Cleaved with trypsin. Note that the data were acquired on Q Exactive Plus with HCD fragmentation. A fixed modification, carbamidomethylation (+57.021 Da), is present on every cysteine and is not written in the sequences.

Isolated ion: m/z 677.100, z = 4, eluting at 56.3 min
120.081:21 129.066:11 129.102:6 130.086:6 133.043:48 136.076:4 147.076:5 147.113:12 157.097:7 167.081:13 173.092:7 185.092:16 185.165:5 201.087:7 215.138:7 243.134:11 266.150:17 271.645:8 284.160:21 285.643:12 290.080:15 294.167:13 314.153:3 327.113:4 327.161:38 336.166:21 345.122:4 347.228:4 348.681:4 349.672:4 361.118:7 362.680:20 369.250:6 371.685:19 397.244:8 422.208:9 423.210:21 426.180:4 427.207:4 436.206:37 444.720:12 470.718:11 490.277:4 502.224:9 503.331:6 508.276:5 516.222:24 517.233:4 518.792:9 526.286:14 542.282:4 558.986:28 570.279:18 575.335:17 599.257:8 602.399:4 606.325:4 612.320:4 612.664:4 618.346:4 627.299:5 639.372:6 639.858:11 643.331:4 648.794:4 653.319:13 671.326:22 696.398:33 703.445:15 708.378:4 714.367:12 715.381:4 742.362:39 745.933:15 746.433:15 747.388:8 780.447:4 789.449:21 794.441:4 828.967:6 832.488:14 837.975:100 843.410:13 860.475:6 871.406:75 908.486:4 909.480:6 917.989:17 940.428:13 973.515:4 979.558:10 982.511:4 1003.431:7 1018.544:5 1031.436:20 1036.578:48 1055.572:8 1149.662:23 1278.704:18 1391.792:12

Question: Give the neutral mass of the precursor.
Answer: (m/z − 1.00728) × 4 = 2704.371 Da.

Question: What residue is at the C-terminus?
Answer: Lysine (K).

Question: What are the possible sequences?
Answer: RHEFTAECPSVLELGFETVRSLK 99%

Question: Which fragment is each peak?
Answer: Imm-F = 120.081 | y1-H2O = 129.102 | y1-NH3 = 130.086 | Imm-C(cam) = 133.043 | y1 = 147.113 | int PS-CO = 157.097 | int PS-H2O = 167.081 | int TA = 173.092 | int PS = 185.092 | int AE = 201.087 | int LE-CO = 215.138 | int LE = 243.134 | int PSV-H2O = 266.150 | int PSV = 284.160 | b4^2 = 285.643 | int EC = 290.080 | b2 = 294.167 | int CPS-H2O = 327.113 | b5-H2O^2 = 327.161 | b5^2 = 336.166 | int CPS = 345.122 | y3 = 347.228 | int AEC = 361.118 | b6-H2O^2 = 362.680 | b6^2 = 371.685 | int PSVL = 397.244 | b3 = 423.210 | b7^2 = 436.206 | y8^2 = 490.277 | y4 = 503.331 | b8^2 = 516.222 | y9^2 = 518.792 | int PSVLE = 526.286 | a4 = 542.282 | y15^3 = 558.986 | b4 = 570.279 | y10^2 = 575.335 | b10-H2O^2 = 599.257 | y5 = 602.399 | int PSVLEL = 639.372 | y11^2 = 639.858 | a5 = 643.331 | b11-H2O^2 = 648.794 | b5-H2O = 653.319 | b5 = 671.326 | y12^2 = 696.398 | y6 = 703.445 | a6 = 714.367 | b6 = 742.362 | y13^2 = 745.933 | y13^2 13C = 746.433 | y14-H2O^2 = 780.447 | y14^2 = 789.449 | y15-H2O^2 = 828.967 | y7 = 832.488 | y15^2 = 837.975 | a7 = 843.410 | b7 = 871.406 | y16-NH3^2 = 909.480 | y16^2 = 917.989 | y17-H2O^2 = 973.515 | y8 = 979.558 | y17^2 = 982.511 | b8 = 1031.436 | y9 = 1036.578 | y10 = 1149.662 | y11 = 1278.704 | y12 = 1391.792

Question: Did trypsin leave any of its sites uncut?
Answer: The chain stayed uncut after R1 and R20, which makes 2.